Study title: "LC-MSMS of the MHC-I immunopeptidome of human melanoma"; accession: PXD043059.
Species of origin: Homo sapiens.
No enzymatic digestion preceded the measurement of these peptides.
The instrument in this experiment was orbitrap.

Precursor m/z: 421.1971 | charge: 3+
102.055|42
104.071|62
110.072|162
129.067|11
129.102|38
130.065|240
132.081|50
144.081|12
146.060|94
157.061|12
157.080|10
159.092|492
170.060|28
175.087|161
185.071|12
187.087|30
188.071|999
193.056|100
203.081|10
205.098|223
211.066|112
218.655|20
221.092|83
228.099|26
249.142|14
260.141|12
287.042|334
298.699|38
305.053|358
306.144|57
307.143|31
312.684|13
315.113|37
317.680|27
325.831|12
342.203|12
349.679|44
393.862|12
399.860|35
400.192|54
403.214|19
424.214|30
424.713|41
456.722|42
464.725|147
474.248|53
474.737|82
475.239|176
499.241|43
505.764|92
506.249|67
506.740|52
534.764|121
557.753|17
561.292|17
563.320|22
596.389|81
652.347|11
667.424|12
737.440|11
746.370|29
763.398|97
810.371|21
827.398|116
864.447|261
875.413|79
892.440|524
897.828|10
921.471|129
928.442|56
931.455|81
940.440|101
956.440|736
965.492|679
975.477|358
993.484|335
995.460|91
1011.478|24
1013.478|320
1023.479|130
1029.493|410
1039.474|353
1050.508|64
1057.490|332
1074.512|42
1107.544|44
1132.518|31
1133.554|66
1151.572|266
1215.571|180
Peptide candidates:
* TM[+15.9949]RRHEETW, 0.99
Mods: oxidation on M2; Share of listed intensity explained: 40%; Cleavages seen: 6 of 8; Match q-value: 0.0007; Protein's organism: Homo sapiens; Order taken from the database: T1-M2
Peaks accounted for:
102.06 → immonium E
110.07 → immonium H
159.09 → immonium W
187.09 → y(1)-H2O
205.10 → y(1)
221.09 → a(2)
306.14 → y(2)
349.68 → b(5)²⁺
561.29 → b(4)
763.40 → b(6)-CH4SO
810.37 → b(6)-NH3
827.40 → b(6)
892.44 → b(7)-CH4SO
928.44 → a(7)
956.44 → b(7)
993.48 → b(8)-CH4SO
1013.48 → y(7)
1029.49 → a(8)
1039.47 → b(8)-H2O
1057.49 → b(8)